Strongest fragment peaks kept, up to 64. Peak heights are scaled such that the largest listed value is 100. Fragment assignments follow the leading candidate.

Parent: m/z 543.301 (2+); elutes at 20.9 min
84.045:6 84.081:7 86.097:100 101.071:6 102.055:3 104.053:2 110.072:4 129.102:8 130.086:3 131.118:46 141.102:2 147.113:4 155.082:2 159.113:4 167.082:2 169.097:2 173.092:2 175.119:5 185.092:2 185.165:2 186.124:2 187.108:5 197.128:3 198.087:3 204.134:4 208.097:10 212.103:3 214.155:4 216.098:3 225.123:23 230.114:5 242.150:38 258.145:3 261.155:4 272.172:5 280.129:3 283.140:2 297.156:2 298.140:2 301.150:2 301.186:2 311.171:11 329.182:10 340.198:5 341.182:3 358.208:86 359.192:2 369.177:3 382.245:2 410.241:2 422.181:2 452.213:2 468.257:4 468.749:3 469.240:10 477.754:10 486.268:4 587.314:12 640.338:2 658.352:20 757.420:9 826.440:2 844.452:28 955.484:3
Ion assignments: 147.11: y1, 204.13: y2, 261.16: y3, 358.21: y4, 486.27: y5, 587.31: y6, 658.35: y7, 757.42: y8, 844.45: y9, 242.15: b2, 329.18: b3, 129.10: y1-H2O, 130.09: y1-NH3, 186.12: y2-H2O, 187.11: y2-NH3, 340.20: y4-H2O, 341.18: y4-NH3, 469.24: y5-NH3, 640.34: y7-H2O, 826.44: y9-H2O, 955.48: y10-NH3, 477.75: y10-H2O++, 225.12: b2-NH3, 311.17: b3-H2O, 410.24: b4-H2O, 214.16: a2, 301.19: a3, 155.08: int PG, 173.09: int AT, 198.09: int QS-H2O, 212.10: int PGG, 216.10: int QS, 230.11: int TQ, 258.15: int SVA, 283.14: int QPG, 301.15: int ATQ, 359.19: int SVAT, 84.05: imm Q-NH3, 84.08: imm K-NH3, 86.10: imm L/I, 101.07: imm Q
Peptide candidates:
1. LQSVATQPGGK, very high
Molecular formula: C46H80N14O16
Theoretical neutral mass: 1084.5877 Da
Matched intensity: 80%
Bonds covered: 9 of 10
Source protein: NODAL modulator 1 (NOMO2, A0A671U6Y2)
Location: 157-167
Protein's organism: Sparus aurata
Precursor neutral mass: 1084.587 Da
Order not fixed by the main ion series: L1-Q2

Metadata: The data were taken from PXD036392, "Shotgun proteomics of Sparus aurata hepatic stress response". Species of origin: Sparus aurata. Recorded for this sample: material: liver; trial: overcrowding; time: 54 days. The sample was digested using trypsin. Mass spectrometer used: Q Exactive.